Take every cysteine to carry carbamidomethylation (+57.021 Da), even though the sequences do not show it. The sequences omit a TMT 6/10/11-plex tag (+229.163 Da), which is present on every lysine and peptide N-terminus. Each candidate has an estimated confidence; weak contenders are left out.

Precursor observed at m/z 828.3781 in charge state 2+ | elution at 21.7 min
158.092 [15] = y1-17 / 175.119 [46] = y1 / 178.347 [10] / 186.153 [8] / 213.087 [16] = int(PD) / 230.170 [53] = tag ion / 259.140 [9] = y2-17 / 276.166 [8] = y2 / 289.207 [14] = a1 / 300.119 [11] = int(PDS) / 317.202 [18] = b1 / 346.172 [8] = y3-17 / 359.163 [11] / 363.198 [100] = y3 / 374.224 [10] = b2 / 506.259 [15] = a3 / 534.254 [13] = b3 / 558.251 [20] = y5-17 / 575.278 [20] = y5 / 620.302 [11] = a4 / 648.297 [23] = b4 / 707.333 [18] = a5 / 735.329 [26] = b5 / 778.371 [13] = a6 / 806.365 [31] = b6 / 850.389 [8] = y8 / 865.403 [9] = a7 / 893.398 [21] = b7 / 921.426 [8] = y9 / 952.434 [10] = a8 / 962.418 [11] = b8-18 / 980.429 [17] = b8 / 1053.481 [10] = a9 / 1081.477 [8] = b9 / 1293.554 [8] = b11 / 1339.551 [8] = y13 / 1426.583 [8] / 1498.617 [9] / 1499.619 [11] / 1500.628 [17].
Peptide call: SGCNSASSTPDSTR 0.99
Modified residues: only the fixed ones; Mass error: -0.2 ppm; Intensity explained: 89%; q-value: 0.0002; Protein match: DNA topoisomerase 2-binding protein 1 (TOPBP1, Q92547); Species: Homo sapiens

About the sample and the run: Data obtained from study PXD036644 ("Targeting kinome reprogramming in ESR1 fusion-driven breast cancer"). Organisms in this study: Homo sapiens and Mus musculus. Protease used: trypsin. MS2 spectra: HCD, acquired on LTQ Orbitrap.